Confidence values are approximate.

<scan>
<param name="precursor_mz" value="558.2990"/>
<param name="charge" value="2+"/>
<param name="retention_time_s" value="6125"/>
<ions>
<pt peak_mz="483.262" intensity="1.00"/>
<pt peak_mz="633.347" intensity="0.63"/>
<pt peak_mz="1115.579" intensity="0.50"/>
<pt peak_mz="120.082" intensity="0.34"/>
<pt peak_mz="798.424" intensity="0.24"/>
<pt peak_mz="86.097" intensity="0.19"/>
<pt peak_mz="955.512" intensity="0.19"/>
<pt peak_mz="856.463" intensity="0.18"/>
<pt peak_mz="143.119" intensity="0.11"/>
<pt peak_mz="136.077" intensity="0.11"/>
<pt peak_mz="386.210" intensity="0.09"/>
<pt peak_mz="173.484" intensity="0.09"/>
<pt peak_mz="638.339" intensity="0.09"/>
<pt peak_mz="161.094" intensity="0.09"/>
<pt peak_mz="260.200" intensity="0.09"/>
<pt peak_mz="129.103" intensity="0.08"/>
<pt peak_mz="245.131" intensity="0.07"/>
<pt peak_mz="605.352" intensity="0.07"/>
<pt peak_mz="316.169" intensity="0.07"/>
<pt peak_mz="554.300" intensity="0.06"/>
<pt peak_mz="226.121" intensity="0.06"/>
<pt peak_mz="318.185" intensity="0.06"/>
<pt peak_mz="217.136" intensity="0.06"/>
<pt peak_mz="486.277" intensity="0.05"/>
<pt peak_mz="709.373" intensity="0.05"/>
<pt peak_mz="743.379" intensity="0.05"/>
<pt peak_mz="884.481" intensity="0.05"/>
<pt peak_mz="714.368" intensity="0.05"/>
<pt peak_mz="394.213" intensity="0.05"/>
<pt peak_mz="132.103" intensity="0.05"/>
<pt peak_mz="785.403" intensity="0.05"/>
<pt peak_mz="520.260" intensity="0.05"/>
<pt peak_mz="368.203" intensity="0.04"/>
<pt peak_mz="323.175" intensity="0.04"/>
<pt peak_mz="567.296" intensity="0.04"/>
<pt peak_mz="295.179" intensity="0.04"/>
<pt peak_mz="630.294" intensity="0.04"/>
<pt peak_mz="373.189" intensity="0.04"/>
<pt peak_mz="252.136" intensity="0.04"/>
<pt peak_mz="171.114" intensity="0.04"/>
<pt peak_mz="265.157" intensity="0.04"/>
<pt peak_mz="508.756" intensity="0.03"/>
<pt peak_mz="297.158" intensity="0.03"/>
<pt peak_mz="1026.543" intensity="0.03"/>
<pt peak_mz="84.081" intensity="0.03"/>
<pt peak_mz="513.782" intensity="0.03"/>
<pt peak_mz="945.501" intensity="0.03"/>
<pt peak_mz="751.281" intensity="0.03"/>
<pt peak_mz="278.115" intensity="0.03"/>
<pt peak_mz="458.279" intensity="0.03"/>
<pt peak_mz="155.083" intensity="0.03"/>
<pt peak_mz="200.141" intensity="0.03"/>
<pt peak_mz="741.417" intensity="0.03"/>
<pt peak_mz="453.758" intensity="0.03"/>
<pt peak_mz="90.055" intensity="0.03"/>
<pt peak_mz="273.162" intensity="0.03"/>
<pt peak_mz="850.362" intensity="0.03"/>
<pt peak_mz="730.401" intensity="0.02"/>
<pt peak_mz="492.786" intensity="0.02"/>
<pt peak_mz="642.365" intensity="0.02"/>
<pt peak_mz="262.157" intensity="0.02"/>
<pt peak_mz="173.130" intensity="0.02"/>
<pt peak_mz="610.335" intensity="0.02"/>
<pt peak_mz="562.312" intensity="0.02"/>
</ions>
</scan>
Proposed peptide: GIFPFAPPGAAA (confidence 0.99)
Calculated mass: 1114.5811 Da
Error: +2.1 ppm
Cleavages seen: 8 of 11
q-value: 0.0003
Protein match: MHC class I polypeptide-related sequence A (MICA, Q29983)
Species: Homo sapiens
Measured neutral mass: 1114.583 Da
What each peak is:
483.262  y6
633.347  b6
120.082  imm(F)
798.424  y9
86.097  imm(L/I)
955.512  b10
143.119  a2
386.210  y5
161.094  y2
245.131  FP internal
605.352  a6
316.169  PFA internal
554.300  y7
226.121  PGA internal
318.185  b3
217.136  FP-28 internal
884.481  b9
394.213  PPGAA internal
323.175  APPG internal
567.296  PFAPPG internal
252.136  PPG internal
171.114  b2
297.158  PGAA internal
1026.543  b11
945.501  y10
155.083  PG internal
90.055  y1
730.401  b7
562.312  b5

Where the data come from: Organism: Homo sapiens. Sample conditions: run type: fraction series; strain: SK-N-MC expressing HLA-A*02:01; material: cells; health: Ewing sarcoma; treatment: untreated; extract: HLA class I peptides (bb7.2 immunoprecipitation); fraction: 5. No enzymatic digestion preceded the measurement of these peptides. Instrument for these spectra: Orbitrap Fusion.